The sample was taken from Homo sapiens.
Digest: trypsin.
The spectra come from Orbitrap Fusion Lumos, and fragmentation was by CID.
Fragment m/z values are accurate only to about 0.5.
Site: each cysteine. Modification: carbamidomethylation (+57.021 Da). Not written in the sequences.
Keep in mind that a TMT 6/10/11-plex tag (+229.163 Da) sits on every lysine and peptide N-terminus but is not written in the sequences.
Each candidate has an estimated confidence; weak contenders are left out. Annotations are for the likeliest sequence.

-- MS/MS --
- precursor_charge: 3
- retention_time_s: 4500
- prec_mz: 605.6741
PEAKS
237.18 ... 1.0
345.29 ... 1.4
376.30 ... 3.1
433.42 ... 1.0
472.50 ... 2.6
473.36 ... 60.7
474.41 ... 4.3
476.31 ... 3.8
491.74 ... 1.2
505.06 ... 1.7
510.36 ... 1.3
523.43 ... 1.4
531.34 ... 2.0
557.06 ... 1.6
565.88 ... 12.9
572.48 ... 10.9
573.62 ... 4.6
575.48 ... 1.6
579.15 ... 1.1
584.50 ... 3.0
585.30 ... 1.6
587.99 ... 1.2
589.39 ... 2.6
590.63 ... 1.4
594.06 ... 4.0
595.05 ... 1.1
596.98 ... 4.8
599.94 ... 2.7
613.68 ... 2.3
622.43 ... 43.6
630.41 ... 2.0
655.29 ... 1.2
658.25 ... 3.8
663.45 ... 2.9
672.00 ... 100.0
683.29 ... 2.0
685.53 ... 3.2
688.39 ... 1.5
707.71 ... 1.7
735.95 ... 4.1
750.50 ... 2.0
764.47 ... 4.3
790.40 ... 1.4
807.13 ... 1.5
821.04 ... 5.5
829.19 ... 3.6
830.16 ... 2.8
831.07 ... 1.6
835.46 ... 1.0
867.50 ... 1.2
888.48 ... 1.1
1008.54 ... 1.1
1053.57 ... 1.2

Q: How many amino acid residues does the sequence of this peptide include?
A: 12 amino acid residues.

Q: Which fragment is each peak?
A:
376.30 y1
473.36 y2
474.41 y2 13C
476.31 b2
565.88 b8++
572.48 y3
573.62 y3 13C
584.50 y8-H2O++
672.00 b10++
685.53 y4
888.48 b6

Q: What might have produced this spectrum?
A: M(+15.99)VPGEENQLVPK
Reliability: 0.99